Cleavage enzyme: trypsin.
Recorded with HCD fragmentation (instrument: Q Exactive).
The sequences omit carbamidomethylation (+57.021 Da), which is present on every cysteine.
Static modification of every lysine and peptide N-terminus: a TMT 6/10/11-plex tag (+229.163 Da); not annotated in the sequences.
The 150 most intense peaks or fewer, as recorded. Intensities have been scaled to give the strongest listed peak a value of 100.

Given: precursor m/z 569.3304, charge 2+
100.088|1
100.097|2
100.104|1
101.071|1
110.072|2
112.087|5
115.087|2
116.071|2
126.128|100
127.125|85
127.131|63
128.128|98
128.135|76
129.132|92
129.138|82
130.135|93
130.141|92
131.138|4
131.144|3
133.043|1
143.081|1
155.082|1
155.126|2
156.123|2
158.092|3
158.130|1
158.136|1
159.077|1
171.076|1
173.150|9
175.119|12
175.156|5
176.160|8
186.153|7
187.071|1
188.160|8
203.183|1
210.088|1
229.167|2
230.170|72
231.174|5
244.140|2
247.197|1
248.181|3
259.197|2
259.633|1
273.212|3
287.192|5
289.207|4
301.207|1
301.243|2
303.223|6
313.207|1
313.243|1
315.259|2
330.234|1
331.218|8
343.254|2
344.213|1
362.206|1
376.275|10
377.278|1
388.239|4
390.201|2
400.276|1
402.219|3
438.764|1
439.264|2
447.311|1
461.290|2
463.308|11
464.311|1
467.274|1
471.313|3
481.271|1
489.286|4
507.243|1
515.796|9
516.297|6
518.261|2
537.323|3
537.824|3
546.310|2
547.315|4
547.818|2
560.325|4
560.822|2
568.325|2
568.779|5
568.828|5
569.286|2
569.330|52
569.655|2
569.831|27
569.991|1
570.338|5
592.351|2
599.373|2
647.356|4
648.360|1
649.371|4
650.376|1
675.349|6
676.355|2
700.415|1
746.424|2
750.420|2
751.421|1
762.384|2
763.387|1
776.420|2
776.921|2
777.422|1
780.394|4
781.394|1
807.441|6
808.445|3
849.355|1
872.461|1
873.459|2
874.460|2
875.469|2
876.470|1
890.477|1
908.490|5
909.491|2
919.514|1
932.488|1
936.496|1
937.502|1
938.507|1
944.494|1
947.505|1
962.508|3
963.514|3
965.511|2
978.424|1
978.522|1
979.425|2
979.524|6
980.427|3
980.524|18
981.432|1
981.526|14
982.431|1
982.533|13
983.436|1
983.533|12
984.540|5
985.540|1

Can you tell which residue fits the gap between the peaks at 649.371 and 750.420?
For a gap of 101.049, the match is threonine (T), with residue mass 101.048.

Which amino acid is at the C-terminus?
Lysine, written K.

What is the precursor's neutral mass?
1136.646 Da, the result of (m/z minus 1.00728) times 2.

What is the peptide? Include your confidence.
- TGTGESK | confident, 99%

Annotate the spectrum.
y1 376.275, y2 463.308, y3 592.351, y4 649.371, y5 750.420, y6 807.441, b1 331.218, b2 388.239, b3 489.286, b4 546.310, b5 675.349, b6 762.384, a1 303.223, a3 461.290, a5 647.356, precursor-H2O²⁺ 560.325, precursor²⁺ 569.330, cleaved tag 230.170, tag reporter 126.128, tag reporter 127.125, tag reporter 127.131, tag reporter 128.128, tag reporter 128.135, tag reporter 129.132, tag reporter 129.138, tag reporter 130.135, tag reporter 130.141, tag reporter 131.138, tag reporter 131.144, cleaved tag+i 231.174, y1+i 377.278, y2+i 464.311, precursor-H2O²⁺+i 560.822, precursor²⁺+i 569.831, precursor²⁺+2i 570.338, a5+i 648.360, y4+i 650.376, b5+i 676.355, y5+i 751.421, b6+i 763.387, y6+i 808.445